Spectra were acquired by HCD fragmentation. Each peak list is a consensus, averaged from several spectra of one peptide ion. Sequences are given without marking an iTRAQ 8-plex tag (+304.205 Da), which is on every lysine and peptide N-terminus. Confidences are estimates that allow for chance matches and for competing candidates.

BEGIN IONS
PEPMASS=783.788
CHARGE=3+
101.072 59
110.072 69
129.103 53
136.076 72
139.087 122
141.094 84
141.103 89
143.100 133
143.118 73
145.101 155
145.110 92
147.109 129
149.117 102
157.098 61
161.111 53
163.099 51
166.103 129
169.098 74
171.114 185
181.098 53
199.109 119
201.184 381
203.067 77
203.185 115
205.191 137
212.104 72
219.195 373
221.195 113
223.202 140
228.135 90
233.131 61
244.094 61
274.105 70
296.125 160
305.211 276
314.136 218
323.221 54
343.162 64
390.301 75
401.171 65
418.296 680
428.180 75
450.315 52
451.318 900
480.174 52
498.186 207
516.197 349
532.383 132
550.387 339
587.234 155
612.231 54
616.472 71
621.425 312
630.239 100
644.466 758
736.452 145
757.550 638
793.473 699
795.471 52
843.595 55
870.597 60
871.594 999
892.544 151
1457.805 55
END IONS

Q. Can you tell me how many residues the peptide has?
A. 17 amino acid residues.

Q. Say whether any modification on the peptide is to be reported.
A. Yes, record deamidation on N14.

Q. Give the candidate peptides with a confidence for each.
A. ILLINPTDSDAVGN(+0.98)AVK (firm)

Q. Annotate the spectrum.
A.
129.10: int VG-CO
143.12: int AV-CO
157.10: int VG
171.11: int AV
181.10: int PT-H2O
199.11: int PT
203.07: int DS
212.10: int NP
228.14: int IN
244.09: int GN(+0.98)A
274.11: int SDA
296.13: int PTD-H2O
305.21: intact tag
314.14: int PTD
343.16: int DAVG
390.30: a1
401.17: int PTDS
418.30: b1
428.18: int NPTD
451.32: y1
516.20: int PTDSD
532.38: y2-H2O
550.39: y2
587.23: int PTDSDA
616.47: a3
621.43: y3
644.47: b3
736.45: y4
757.55: b4
793.47: y5
843.60: a5
871.59: b5
892.54: y6
1457.81: b11

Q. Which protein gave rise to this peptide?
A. Ribose import binding protein RbsB (rbsB, P02925), residues 85 to 101.

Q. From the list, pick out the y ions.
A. y1, y2, y3, y4, y5 and y6.

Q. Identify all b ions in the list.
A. b1, b3, b4, b5 and b11.